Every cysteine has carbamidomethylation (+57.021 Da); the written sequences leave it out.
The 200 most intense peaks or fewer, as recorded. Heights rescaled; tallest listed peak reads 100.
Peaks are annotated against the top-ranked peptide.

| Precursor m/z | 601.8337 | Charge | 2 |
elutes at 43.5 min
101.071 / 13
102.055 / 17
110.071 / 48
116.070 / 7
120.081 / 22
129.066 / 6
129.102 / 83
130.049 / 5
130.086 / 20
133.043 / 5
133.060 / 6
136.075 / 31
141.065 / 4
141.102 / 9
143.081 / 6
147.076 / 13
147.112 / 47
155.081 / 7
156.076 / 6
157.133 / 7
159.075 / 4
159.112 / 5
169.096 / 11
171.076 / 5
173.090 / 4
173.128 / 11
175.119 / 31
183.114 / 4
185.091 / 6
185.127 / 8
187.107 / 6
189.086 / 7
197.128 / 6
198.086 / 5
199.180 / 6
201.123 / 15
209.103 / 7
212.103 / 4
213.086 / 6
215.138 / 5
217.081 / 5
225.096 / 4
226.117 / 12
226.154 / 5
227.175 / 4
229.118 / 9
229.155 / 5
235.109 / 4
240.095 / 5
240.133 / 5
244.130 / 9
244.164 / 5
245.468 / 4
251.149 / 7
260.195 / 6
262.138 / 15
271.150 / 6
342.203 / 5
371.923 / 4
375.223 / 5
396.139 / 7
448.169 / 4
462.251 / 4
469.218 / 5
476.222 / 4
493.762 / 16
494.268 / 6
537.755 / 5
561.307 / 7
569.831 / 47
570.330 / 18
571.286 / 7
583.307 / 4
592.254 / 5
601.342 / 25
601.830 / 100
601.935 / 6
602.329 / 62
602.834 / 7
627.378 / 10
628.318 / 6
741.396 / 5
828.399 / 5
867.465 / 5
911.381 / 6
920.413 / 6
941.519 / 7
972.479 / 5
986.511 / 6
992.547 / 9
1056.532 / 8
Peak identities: 129.102 y1-H2O, 130.086 y1-NH3, 147.112 y1, 244.130 y2-H2O, 262.138 y2, 271.150 b2, 375.223 y3, 462.251 y4, 569.831 parent-CH4SO++, 570.330 parent-CH4SO++ isotope, 601.830 parent++, 602.329 parent++ isotope, 602.834 parent++ 2nd isotope, 628.318 b5, 741.396 b6, 941.519 b8, 992.547 b9-CH4SO, 1056.532 b9
Sequence: NRPM(+15.99)LISLDK [0.99]
Formula: C51H91N15O16S | Calculated monoisotopic mass: 1201.6489 Da | Precursor mass error: +3.3 ppm | Intensity explained: 43% | Bond coverage: 6 of 9 | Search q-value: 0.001 | Protein: Cation-independent mannose-6-phosphate receptor (IGF2R, P11717) | Position in protein: 1622-1631 | Taxon: Homo sapiens | Observed mass: 1201.653 Da | Stretches of unproven order: N1-R2, P3-L5

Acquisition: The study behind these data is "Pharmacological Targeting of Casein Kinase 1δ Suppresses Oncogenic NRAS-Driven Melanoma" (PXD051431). The biological source of the sample is Homo sapiens. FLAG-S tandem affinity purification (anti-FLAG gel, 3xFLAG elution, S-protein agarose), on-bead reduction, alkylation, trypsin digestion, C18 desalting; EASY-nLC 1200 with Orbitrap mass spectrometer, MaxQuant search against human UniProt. Sample conditions: material: cells; treatment: bait: FLAG-S-USP46; extract: tandem affinity purification (anti-FLAG then S-protein). Enzyme: trypsin. MS/MS on Q Exactive, fragmentation by HCD.